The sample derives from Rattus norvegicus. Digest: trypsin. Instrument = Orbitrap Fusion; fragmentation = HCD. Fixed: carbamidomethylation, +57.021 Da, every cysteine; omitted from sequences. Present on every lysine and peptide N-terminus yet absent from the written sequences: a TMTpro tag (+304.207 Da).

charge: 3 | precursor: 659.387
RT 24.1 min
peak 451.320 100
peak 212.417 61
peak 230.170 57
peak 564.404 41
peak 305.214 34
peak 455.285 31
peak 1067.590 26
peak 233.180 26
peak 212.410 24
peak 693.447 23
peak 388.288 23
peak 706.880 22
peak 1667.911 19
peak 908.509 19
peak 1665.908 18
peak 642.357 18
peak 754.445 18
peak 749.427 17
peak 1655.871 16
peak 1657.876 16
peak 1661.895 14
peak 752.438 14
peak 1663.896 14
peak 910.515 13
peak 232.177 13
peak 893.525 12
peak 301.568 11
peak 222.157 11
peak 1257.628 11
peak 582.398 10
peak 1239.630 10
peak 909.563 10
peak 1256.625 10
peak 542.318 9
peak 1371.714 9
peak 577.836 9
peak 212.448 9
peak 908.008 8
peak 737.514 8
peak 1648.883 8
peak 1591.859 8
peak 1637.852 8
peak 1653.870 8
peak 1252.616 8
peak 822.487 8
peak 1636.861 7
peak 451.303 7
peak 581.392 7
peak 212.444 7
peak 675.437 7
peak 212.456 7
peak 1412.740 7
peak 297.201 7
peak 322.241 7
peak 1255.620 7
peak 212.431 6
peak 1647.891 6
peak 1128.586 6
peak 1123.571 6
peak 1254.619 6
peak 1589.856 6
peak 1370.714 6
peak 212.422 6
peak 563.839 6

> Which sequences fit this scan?
  KGDSSAEELK | 99%

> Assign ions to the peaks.
m/z 305.214: whole tag
m/z 451.320: y1
m/z 455.285: b3²⁺
m/z 542.318: b5²⁺
m/z 564.404: y2
m/z 577.836: b6²⁺
m/z 642.357: b7²⁺
m/z 675.437: y3-H2O
m/z 693.447: y3
m/z 706.880: b8²⁺
m/z 737.514: b1
m/z 822.487: y4
m/z 893.525: y5
m/z 909.563: b3
m/z 1067.590: y7
m/z 1239.630: y9
m/z 1412.740: b8

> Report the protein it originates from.
Large ribosomal subunit protein eL13 (Rpl13, P41123), residues 136 to 145 (not unique: other genes encoding it, 5).

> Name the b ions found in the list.
b1, b3, b5, b6, b7 and b8.